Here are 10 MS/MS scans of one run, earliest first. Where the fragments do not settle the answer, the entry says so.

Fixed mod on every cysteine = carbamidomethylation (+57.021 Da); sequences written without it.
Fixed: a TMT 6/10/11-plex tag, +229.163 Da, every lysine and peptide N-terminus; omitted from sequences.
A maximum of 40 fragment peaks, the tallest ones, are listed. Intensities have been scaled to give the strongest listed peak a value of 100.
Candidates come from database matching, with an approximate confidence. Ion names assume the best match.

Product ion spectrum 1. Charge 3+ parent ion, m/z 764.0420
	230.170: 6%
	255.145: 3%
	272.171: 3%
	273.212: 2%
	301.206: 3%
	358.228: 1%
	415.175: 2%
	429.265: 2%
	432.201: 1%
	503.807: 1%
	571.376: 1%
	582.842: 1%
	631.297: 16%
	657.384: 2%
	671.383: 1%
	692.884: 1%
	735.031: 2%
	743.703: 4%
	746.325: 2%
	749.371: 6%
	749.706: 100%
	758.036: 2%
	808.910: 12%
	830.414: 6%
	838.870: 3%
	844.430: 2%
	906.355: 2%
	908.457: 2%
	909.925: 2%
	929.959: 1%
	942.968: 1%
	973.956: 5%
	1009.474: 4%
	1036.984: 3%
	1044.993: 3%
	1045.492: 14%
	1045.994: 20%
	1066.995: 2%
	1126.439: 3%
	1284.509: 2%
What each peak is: no assignments
ID: no reliable match

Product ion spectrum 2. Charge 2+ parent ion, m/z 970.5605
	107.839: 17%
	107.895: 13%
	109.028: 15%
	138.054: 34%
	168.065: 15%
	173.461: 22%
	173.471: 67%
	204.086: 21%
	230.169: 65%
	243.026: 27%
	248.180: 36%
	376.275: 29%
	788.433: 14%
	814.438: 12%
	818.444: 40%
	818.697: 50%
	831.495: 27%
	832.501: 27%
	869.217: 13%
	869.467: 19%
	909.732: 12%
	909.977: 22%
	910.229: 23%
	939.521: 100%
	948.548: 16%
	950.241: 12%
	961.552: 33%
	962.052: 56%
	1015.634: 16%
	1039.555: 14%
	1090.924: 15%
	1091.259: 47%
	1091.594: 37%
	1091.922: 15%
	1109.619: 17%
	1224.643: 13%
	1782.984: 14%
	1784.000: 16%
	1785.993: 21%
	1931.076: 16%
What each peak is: 230.169 intact tag, 376.275 y1, 831.495 b3, 832.501 b3 iso1, 961.552 y6, 1091.594 y7-NH3
ID: KEDFTQLNEK picked at isotope +1
Match probability: 0.35

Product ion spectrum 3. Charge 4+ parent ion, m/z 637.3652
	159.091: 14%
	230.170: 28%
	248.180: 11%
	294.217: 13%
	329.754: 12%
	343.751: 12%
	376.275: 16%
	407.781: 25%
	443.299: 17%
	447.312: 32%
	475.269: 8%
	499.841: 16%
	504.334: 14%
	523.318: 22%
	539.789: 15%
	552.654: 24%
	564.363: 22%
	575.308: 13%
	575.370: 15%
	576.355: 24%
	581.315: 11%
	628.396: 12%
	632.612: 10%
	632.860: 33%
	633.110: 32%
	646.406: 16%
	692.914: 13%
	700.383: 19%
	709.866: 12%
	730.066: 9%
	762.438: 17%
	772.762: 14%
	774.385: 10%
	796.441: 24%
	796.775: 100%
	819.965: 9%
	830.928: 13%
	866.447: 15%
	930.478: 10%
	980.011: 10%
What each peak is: 159.091 Imm-W, 230.170 intact tag, 294.217 b1²⁺, 343.751 b2²⁺, 376.275 y1, 407.781 b3²⁺, 443.299 b4²⁺, 447.312 y2, 499.841 b5²⁺, 552.654 b10³⁺, 564.363 b6²⁺, 576.355 y3, 581.315 y7²⁺, 628.396 b7²⁺, 632.612 p-H2O⁴⁺, 632.860 p-NH3⁴⁺, 633.110 p-NH3⁴⁺ iso1, 692.914 b8²⁺, 700.383 b13³⁺, 709.866 y9²⁺, 762.438 y4, 774.385 y10²⁺, 819.965 b10-NH3²⁺, 830.928 y11²⁺, 866.447 y12²⁺, 930.478 y13²⁺, 980.011 y14²⁺
ID: KVQALEQERDQWEAK picked at isotope +1
Match probability: 0.99

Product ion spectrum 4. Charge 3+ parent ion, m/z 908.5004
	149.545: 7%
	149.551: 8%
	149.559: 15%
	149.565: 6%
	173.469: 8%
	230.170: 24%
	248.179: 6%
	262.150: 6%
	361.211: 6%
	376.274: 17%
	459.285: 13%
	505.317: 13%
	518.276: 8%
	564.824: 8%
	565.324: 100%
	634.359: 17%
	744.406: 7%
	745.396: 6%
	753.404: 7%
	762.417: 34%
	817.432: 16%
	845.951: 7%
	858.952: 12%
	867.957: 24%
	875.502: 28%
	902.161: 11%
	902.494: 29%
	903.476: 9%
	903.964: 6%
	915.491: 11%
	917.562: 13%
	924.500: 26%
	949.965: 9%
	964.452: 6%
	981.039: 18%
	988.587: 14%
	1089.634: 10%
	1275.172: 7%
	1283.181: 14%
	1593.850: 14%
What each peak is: 230.170 intact tag, 361.211 b1, 376.274 y1, 459.285 b4²⁺, 505.317 y2, 565.324 b6²⁺, 634.359 y3, 744.406 y4-H2O, 745.396 y4-NH3, 753.404 b10²⁺, 762.417 y4, 817.432 b11²⁺, 858.952 b12-H2O²⁺, 867.957 b12²⁺, 875.502 y5, 902.161 p-H2O³⁺, 902.494 p-NH3³⁺, 903.476 y14²⁺, 915.491 b13-H2O²⁺, 917.562 b4, 924.500 b13²⁺, 981.039 b14²⁺, 988.587 y6, 1089.634 y7, 1593.850 y12
ID: MQAKPN[Deamidated]SSTTQTLIQEEK picked at isotope +1
Match probability: 0.90

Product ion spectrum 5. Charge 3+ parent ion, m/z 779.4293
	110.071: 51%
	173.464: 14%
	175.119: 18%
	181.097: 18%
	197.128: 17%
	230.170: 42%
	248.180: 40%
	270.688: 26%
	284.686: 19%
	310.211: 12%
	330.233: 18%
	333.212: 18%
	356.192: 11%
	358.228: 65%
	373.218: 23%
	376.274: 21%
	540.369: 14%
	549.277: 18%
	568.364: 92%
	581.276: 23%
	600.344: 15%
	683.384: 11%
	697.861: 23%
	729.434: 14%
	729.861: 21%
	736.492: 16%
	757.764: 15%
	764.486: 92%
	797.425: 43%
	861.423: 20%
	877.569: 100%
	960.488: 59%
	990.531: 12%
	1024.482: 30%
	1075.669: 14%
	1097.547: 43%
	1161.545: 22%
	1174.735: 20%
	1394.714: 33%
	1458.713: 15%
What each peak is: 110.071 Imm-H, 175.119 y1, 197.128 internal PV, 230.170 intact tag, 310.211 internal IPV, 330.233 a1, 356.192 y3-NH3, 358.228 b1, 373.218 y3, 540.369 a3, 549.277 y10-CH4SO²⁺, 568.364 b3, 581.276 y10²⁺, 600.344 y6, 683.384 y7-CH4SO, 697.861 y13-CH4SO²⁺, 729.861 y13²⁺, 736.492 a5, 757.764 p-CH4SO³⁺, 764.486 b5, 797.425 y8-CH4SO, 861.423 y8, 877.569 b6, 960.488 y9-CH4SO, 1024.482 y9, 1075.669 b8, 1097.547 y10-CH4SO, 1161.545 y10, 1174.735 b9, 1394.714 y13-CH4SO, 1458.713 y13
ID: QPIPVLPTVHYNM[Oxidation]GGIPTR picked at isotope +1
Match probability: 0.99

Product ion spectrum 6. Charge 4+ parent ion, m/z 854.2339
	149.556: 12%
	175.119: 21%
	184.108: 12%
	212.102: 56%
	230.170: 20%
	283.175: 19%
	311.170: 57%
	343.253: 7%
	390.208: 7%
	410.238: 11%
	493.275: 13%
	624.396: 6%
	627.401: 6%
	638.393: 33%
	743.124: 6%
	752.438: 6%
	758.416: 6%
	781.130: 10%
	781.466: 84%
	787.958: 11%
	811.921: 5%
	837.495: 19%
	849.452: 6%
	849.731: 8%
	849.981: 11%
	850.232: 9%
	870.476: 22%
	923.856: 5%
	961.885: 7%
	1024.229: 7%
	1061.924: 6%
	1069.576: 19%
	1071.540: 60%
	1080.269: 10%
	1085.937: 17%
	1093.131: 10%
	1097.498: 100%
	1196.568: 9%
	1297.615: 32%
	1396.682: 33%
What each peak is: 175.119 y1, 230.170 intact tag, 343.253 b1, 627.401 b4, 638.393 b7²⁺, 743.124 b14³⁺, 752.438 b9²⁺, 758.416 y8, 781.466 b15³⁺, 787.958 b10²⁺, 837.495 b11²⁺, 849.731 p-NH3⁴⁺, 849.981 p-NH3⁴⁺ iso1, 850.232 p-NH3⁴⁺ iso2, 870.476 y15²⁺, 923.856 b20³⁺, 1024.229 y25³⁺, 1069.576 y19²⁺, 1071.540 y11, 1080.269 b25³⁺
ID: IGINYQKPMAVPVKDPSEGGLAAVDR picked at isotope +1
Match probability: 0.90

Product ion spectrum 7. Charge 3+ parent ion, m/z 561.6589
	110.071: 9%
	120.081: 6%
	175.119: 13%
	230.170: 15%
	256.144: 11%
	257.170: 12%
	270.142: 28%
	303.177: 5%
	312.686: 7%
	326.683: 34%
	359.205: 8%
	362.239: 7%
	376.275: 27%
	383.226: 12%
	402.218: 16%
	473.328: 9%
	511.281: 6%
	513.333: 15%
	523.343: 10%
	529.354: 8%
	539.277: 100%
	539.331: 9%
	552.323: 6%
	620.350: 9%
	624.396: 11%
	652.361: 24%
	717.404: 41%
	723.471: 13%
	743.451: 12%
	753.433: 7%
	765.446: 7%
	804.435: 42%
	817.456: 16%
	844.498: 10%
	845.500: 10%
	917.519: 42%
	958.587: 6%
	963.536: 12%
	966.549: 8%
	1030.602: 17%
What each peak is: 110.071 Imm-H, 120.081 Imm-F, 175.119 y1, 230.170 intact tag, 270.142 b3²⁺, 326.683 b4²⁺, 359.205 y6²⁺, 383.226 b5²⁺, 402.218 b2, 511.281 a3, 539.277 b3, 620.350 y5, 652.361 b4, 717.404 y6, 765.446 b5, 804.435 y7, 917.519 y8, 1030.602 y9
ID: GDHIIISPAFNIR picked at isotope +1
Match probability: 0.99

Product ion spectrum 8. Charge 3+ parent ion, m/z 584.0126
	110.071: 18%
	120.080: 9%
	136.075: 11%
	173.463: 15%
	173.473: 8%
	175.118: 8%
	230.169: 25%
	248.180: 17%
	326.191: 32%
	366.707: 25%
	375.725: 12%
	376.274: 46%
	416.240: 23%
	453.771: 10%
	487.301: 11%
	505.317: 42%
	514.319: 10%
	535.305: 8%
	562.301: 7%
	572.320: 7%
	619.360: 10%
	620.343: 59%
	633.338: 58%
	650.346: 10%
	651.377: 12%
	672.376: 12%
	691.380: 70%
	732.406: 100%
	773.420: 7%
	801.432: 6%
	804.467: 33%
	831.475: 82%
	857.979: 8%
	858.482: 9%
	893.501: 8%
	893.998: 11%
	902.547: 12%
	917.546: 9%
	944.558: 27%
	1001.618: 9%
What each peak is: 230.169 intact tag, 376.274 y1, 487.301 y2-H2O, 505.317 y2, 562.301 b4, 620.343 y3, 633.338 b5, 691.380 y4, 732.406 b6, 804.467 y5, 831.475 b7, 917.546 y6, 944.558 b8
ID: SGSTAVVLLADEK picked at isotope +2
Match probability: 0.99

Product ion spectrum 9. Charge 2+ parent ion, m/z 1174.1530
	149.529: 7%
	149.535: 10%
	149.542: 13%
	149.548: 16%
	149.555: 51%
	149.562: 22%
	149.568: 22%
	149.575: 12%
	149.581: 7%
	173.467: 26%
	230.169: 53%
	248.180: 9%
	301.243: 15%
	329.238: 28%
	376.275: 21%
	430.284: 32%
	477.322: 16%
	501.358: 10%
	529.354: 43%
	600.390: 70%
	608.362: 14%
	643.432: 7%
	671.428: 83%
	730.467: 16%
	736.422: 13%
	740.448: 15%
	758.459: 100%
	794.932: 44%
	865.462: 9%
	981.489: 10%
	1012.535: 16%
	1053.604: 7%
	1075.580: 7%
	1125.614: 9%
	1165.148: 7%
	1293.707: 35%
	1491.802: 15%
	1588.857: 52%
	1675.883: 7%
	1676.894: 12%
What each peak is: 230.169 intact tag, 301.243 a1, 329.238 b1, 376.275 y1, 430.284 b2, 477.322 y2, 501.358 a3, 529.354 b3, 600.390 b4, 608.362 y3, 643.432 a5, 671.428 b5, 730.467 a6, 736.422 y4, 740.448 b6-H2O, 758.459 b6, 794.932 y12²⁺, 865.462 y5, 1012.535 y6, 1053.604 b9, 1125.614 y7, 1165.148 p-NH3²⁺, 1293.707 y9, 1491.802 y11, 1588.857 y12, 1675.883 y13, 1676.894 y13 iso1
ID: VTVAASPPTPALFEQMTK picked at isotope +1
Match probability: 0.90

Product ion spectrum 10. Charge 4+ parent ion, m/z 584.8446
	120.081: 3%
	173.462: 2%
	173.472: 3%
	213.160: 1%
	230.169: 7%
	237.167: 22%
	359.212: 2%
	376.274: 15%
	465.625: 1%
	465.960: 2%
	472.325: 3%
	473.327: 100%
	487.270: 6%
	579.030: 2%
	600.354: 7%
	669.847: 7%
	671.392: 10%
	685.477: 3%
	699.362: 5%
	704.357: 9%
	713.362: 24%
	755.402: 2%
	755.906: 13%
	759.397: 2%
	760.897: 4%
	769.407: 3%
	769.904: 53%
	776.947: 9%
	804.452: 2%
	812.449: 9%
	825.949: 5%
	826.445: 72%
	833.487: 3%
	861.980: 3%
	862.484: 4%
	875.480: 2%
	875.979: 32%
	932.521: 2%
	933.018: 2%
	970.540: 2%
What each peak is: 120.081 Imm-F, 230.169 intact tag, 237.167 y2²⁺, 359.212 b1, 376.274 y1, 473.327 y2, 487.270 b2, 600.354 b3, 671.392 b4, 685.477 y4, 776.947 y12²⁺, 833.487 y13²⁺
ID: EQLAIGEFAQSLLVIPK and a sodium ion in place of a proton (+21.982 Da), position not fixed by the fragments
Match probability: 0.90

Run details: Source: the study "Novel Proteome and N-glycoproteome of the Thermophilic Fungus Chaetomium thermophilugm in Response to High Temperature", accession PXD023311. Material from Thermochaetoides thermophila was analysed. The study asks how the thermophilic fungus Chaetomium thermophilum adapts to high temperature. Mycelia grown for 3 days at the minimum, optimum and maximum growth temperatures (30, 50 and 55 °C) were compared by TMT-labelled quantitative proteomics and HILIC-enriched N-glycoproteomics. Recorded for this sample: strain: CGMCC 3.17990; material: mycelium; medium: CCM medium; time: 3 days growth; temperature: 30, 50 and 55 °C mixed in one TMT set; fraction: 17. Enzymatic digestion was performed using trypsin. Fragmentation by HCD; spectra measured on Q Exactive Plus.